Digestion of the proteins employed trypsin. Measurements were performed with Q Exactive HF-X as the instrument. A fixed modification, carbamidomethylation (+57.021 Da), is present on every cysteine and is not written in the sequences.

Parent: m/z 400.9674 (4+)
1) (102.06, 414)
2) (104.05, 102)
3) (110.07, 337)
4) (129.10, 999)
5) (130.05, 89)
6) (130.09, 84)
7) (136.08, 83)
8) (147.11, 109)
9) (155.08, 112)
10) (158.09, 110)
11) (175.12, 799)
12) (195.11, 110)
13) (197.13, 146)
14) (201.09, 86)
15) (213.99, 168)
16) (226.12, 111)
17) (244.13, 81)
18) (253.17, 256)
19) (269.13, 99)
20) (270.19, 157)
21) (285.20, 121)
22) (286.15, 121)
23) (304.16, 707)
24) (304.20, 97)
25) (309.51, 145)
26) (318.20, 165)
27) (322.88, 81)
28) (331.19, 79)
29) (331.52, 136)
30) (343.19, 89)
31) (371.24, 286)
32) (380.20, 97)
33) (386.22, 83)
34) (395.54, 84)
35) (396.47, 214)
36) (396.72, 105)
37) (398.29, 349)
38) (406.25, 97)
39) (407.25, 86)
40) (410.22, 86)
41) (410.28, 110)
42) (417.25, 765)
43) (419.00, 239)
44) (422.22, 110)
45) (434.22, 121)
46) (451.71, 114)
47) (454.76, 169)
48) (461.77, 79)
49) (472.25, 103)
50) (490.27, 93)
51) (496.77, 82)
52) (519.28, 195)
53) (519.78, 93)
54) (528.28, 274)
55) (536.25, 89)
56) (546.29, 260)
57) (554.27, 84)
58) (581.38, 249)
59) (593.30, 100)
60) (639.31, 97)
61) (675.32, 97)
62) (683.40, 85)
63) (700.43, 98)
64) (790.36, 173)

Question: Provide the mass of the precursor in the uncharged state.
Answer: 1599.840 Da, where the mass equals 4 times (m/z − 1.00728).

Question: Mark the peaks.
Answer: 175.12 (y(1)), 417.25 (y(3)), 304.16 (y(2)), 102.06 (imm(E)), 398.29 (b(3)), 528.28 (y(4)-H2O), 546.29 (y(4)), 253.17 (b(2)-NH3), 396.47 (parent-H2O^4), 519.28 (b(9)-H2O^2), 790.36 (y(6)), 454.76 (b(8)-H2O^2), 270.19 (b(2)), 309.51 (b(8)^3), 286.15 (y(2)-H2O), 285.20 (internal RK), 155.08 (internal PG), 158.09 (y(1)-NH3), 396.72 (parent-H2O^4 isotope), 104.05 (imm(M)), 406.25 (b(7)^2), 519.78 (b(9)-NH3^2), 683.40 (b(6)), 395.54 (b(10)^3), 244.13 (internal KD)

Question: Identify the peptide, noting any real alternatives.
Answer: LRKPGMKDEELER
Chance of being right: 99%

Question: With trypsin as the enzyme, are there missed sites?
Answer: No cut occurred after R2 and K7, so the count is 2.

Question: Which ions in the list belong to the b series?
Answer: b2, b3, b6, b7, b8 and b10.

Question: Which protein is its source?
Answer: Transglutaminase-like domain-containing protein (DPMN_165243, A0A9D4EVQ6, Dreissena polymorpha), residues 405 to 417.

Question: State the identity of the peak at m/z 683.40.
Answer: m/z 683.40 is labelled b(6), which refers to the first 6 residues (LRKPGM), charge 1+.